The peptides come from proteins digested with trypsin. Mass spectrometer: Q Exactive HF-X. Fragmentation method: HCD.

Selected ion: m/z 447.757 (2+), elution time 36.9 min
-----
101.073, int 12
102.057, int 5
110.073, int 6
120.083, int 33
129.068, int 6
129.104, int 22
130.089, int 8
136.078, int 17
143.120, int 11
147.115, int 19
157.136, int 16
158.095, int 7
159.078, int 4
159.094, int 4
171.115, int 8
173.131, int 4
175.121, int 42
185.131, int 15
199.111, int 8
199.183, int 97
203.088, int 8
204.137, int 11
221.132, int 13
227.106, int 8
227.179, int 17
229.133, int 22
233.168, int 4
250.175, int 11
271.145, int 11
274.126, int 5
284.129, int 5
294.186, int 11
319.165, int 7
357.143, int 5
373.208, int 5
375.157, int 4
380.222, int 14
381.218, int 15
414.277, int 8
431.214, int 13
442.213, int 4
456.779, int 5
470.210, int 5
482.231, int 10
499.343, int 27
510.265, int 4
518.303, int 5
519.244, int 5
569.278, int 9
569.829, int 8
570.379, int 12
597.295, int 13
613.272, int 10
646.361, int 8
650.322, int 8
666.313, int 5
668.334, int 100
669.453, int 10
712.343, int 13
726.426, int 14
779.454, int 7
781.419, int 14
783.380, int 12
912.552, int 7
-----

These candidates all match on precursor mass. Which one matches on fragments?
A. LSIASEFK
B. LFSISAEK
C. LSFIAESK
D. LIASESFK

LIASESFK, choice D. b and y ions with a match: 4 for A, 2 for B, 2 for C and 8 for D.

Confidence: 99%
Assigned peaks: Imm-E = 102.06, Imm-F = 120.08, y1-H2O+ = 129.10, y1-NH3+ = 130.09, y1+ = 147.12, a2+ = 199.18, b2+ = 227.18, y2+ = 294.19, int. ASES = 375.16, y3+ = 381.22, y4+ = 510.27, y5+ = 597.30, y6-H2O+ = 650.32, y6+ = 668.33, y7+ = 781.42
Likely interfering peptide: IAVMYDGK/2 at m/z 448.74, with b2+ = 185.13, y2+ = 204.14, y3+ = 319.17, y4+ = 482.23, y5+ = 613.27, y6+ = 712.34, y7+ = 783.38